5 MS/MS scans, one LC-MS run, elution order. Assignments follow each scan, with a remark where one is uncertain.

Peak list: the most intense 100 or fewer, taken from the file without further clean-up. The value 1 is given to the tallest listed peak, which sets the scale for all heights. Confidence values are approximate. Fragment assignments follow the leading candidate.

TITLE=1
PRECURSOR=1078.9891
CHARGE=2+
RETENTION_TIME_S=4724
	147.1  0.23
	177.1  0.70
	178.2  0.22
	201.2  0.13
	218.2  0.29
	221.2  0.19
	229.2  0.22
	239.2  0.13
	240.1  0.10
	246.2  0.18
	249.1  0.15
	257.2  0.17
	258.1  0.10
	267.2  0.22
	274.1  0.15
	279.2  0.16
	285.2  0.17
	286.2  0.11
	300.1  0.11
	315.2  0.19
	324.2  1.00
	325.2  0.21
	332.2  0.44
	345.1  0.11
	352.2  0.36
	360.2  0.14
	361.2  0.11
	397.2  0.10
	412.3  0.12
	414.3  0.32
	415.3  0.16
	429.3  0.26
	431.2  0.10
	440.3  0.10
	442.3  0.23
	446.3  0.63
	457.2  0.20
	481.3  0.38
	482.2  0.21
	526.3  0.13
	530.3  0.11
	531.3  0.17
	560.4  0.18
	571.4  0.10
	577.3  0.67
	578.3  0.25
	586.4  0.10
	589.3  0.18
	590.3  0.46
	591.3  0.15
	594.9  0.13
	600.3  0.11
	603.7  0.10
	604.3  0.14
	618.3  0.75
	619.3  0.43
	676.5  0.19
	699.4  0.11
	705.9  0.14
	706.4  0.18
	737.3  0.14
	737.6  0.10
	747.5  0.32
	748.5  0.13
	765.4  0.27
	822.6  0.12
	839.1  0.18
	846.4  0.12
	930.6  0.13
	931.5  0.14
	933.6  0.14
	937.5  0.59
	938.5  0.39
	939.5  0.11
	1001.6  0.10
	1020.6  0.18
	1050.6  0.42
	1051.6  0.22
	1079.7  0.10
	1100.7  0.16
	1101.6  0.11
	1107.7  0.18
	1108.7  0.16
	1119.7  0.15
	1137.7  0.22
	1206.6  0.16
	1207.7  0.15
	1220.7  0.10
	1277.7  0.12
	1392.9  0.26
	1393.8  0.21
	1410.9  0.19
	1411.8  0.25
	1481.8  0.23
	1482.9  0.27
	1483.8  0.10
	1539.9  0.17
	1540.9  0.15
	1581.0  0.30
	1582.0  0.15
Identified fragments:
147.1  y1 +K
218.2  y2 +A
332.2  y3 +N
446.3  y4 +N
577.3  y5 +M
676.5  y6 +V
747.5  y7 +A
933.6  y9 +AD
1020.6  y10 +S
1107.7  y11 +S
1220.7  y12 +L
1392.9  y14 +GD
1539.9  y15 +F
839.1  y16++ +H
352.2  b2 +[+57.0215]-FF
481.3  b3 +E
618.3  b4 +H
765.4  b5 +F
822.6  b6 +G
937.5  b7 +D
1050.6  b8 +L
1137.7  b9 +S
1410.9  b12 +SAD
1481.8  b13 +A
1581.0  b14 +V
201.2  y2-NH3
315.2  y3-NH3
429.3  y4-NH3
600.3  b4-H2O
1119.7  b9-H2O
1206.6  b10-H2O
1277.7  b11-H2O
177.1  a1
324.2  a2
590.3  a4
578.3  y5 isotope
748.5  y7 isotope
938.5  b7 isotope
1051.6  b8 isotope
1207.7  b10-H2O isotope
1393.8  y14 isotope
1540.9  y15 isotope
1582.0  b14 isotope
Interpretation: [+57.0215]-FFEHFGDLSSADAVMNNAK [65%]; another sequence or form [35%]

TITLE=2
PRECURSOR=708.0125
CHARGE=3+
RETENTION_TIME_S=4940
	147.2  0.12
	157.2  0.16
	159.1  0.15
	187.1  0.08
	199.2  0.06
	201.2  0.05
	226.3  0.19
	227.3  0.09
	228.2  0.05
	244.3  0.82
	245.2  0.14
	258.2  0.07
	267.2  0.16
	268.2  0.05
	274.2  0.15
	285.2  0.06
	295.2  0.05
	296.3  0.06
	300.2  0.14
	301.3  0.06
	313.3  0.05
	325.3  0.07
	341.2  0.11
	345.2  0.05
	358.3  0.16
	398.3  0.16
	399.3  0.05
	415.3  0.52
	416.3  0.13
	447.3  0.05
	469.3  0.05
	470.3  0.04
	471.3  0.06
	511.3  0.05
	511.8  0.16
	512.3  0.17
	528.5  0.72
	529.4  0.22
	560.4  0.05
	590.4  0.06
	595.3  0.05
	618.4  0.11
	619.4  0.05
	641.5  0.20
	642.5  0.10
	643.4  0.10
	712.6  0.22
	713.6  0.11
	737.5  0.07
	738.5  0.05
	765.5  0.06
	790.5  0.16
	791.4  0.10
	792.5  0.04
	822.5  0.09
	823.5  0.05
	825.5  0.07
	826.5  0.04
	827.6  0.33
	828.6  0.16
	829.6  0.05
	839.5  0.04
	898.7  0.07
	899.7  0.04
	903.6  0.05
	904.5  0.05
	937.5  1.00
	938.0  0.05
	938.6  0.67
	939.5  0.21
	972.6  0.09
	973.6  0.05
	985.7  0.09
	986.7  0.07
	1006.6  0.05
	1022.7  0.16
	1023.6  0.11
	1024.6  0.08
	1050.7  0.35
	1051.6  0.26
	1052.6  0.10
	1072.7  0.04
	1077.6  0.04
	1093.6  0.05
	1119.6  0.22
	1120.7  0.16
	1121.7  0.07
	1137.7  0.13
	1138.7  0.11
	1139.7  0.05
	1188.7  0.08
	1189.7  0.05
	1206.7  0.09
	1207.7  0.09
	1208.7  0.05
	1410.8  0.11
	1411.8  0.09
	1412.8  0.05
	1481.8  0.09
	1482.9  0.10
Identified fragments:
147.2  y1 +K
244.3  y2 +P
358.3  y3 +N
415.3  y4 +G
528.5  y5 +L
641.5  y6 +I
712.6  y7 +A
827.6  y8 +D
898.7  y9 +A
985.7  y10 +S
1072.7  y11 +S
295.2  b2 +FF
618.4  b4 +EH[+57.0215]
765.5  b5 +F
822.5  b6 +G
937.5  b7 +D
1050.7  b8 +L
1137.7  b9 +S
1410.8  b12 +SAD
1481.8  b13 +A
226.3  y2-H2O
341.2  y3-NH3
398.3  y4-NH3
1119.6  b9-H2O
1206.7  b10-H2O
267.2  a2
590.4  a4
737.5  a5
399.3  y4-NH3 isotope
416.3  y4 isotope
529.4  y5 isotope
619.4  b4 isotope
642.5  y6 isotope
713.6  y7 isotope
823.5  b6 isotope
828.6  y8 isotope
899.7  y9 isotope
986.7  y10 isotope
1051.6  b8 isotope
1120.7  b9-H2O isotope
1138.7  b9 isotope
1411.8  b12 isotope
1482.9  b13 isotope
Interpretation: FFEH[+57.0215]FGDLSSADAILGNPK [55%]; FFE[+57.0215]HFGDLSSADAILGNPK [15%]; another sequence or form [30%]
These differ only in where the modification sits.

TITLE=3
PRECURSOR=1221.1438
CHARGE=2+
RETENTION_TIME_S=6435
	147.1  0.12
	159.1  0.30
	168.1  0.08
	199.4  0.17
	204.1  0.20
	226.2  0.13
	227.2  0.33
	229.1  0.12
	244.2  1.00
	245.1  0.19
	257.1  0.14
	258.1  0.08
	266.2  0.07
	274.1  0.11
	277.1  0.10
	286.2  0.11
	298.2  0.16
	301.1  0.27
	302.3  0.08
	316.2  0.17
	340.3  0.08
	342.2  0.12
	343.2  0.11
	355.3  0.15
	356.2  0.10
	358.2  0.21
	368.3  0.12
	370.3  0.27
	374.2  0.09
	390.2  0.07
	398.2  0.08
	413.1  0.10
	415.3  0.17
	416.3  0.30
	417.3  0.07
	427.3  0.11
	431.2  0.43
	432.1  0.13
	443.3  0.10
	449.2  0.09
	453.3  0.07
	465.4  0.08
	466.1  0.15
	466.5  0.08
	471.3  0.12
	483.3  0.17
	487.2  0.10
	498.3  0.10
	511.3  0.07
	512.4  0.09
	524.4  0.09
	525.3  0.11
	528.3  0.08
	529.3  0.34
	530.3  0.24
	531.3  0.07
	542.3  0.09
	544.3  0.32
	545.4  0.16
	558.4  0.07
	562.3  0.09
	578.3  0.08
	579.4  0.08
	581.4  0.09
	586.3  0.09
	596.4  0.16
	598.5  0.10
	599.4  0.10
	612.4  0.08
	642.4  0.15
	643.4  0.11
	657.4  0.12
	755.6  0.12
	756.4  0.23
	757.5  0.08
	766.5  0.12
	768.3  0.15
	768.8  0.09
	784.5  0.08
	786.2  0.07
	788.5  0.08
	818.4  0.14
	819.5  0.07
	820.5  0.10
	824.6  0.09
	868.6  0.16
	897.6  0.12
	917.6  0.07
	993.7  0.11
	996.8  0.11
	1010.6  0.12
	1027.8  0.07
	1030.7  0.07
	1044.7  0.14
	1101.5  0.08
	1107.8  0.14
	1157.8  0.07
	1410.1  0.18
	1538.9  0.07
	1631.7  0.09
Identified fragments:
147.1  y1 +K
244.2  y2 +P
416.3  y4 +GD
529.3  y5 +I
642.4  y6 +I
755.6  y7 +L
868.6  y8 +L
1538.9  y14
227.2  b2 +IL
342.2  b3 +D
471.3  b4 +E
657.4  b5 +E[+57.0215]
756.4  b6 +V
226.2  y2-H2O
398.2  y4-H2O
511.3  y5-H2O
453.3  b4-H2O
443.3  a4
417.3  y4 isotope
757.5  b6 isotope
Interpretation: ILDEE[+57.0215]VFEGDIQQLLIIGDPK [35%]; [+57.0215]-ILDEEVFEGDIQQLLIIGDPK [25%]; ILDE[+57.0215]EVFEGDIQQLLIIGDPK [15%]; another sequence or form [25%]
These differ only in where the modification sits.

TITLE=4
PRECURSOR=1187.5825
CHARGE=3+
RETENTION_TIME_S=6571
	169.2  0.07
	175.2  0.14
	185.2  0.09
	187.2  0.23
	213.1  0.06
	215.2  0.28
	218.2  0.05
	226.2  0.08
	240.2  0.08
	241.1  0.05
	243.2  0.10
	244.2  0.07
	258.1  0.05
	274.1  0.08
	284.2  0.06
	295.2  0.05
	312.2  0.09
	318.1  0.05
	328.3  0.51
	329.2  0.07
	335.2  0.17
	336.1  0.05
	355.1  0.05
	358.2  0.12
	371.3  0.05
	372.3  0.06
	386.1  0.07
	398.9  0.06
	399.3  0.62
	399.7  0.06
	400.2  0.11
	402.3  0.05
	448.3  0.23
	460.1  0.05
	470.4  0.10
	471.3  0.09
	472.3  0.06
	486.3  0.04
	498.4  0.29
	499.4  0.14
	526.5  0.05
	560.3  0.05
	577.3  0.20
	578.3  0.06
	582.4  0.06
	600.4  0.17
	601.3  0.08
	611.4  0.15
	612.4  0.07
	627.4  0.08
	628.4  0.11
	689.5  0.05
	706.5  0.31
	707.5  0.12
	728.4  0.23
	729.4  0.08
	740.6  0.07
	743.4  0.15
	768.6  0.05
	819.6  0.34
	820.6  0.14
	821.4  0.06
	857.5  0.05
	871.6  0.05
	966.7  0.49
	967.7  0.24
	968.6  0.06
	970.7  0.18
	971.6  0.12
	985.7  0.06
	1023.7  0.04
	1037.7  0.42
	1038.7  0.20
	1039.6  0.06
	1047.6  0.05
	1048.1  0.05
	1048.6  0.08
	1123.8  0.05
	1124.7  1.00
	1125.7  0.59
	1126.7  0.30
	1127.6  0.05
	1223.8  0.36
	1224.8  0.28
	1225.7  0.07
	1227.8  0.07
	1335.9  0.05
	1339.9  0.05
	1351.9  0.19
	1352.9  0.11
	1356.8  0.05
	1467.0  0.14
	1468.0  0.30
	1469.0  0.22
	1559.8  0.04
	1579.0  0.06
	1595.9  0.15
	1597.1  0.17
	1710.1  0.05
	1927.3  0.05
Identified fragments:
175.2  y1 +R
335.2  y2 +C[+57.0215]
448.3  y3 +I
577.3  y4 +E
706.5  y5 +E
819.6  y6 +L
966.7  y7 +F
1037.7  y8 +A
1124.7  y9 +S
1223.8  y10 +V
1351.9  y11 +Q
1467.0  y12 +N[+0.9840]
1595.9  y13 +E
1047.6  y18++
215.2  b2 +DV
328.3  b3 +L
399.3  b4 +A
498.4  b5 +V
611.4  b6 +I
740.6  b7 +E
1123.8  b11
1339.9  b13 +SE
1468.0  b14 +Q
560.3  y4-NH3
689.5  y5-NH3
187.2  a2
470.4  a5
578.3  y4 isotope
612.4  b6 isotope
707.5  y5 isotope
820.6  y6 isotope
967.7  y7 isotope
1038.7  y8 isotope
1125.7  y9 isotope
1224.8  y10 isotope
1352.9  y11 isotope
1469.0  b14 isotope
1597.1  y13 isotope
Interpretation: DVLAVIEKPTGSEQPAGC[+57.0215]LEN[+0.9840]QVSAFLEEIC[+57.0215]R [60%]; DVLAVIEKPTGSEQPAGC[+57.0215]LENQ[+0.9840]VSAFLEEIC[+57.0215]R [35%]
These differ only in where the modification sits.

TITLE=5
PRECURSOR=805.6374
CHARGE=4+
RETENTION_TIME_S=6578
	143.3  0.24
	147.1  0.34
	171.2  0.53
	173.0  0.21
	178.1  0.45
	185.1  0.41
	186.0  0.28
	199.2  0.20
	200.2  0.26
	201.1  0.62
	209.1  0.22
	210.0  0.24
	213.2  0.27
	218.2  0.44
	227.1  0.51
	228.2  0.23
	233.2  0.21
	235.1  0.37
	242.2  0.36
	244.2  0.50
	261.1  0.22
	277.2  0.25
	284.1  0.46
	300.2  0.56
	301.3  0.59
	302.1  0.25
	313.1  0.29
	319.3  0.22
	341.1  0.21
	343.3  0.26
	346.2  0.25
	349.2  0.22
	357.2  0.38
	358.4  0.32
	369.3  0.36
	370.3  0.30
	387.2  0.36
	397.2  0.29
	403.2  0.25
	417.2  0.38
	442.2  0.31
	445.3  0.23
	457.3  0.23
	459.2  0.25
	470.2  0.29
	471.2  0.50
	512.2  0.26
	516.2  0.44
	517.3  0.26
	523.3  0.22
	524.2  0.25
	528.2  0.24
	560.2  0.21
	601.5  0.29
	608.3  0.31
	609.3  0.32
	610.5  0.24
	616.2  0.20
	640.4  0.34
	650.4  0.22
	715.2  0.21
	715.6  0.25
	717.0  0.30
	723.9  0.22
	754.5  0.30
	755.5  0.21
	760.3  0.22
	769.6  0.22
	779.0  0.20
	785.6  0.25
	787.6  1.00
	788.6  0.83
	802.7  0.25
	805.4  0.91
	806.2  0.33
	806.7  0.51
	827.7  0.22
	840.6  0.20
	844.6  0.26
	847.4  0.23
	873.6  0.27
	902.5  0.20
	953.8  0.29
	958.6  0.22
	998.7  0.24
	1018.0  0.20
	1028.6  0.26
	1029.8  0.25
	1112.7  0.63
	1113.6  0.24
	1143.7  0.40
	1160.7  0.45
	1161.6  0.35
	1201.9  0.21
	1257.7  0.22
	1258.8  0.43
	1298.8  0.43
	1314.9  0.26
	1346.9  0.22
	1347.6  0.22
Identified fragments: -
Interpretation: no reliable match

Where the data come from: Proteins were cut into peptides with trypsin. The spectra were recorded with HCD fragmentation. Fragment masses are of low resolution, good to about 0.5 m/z.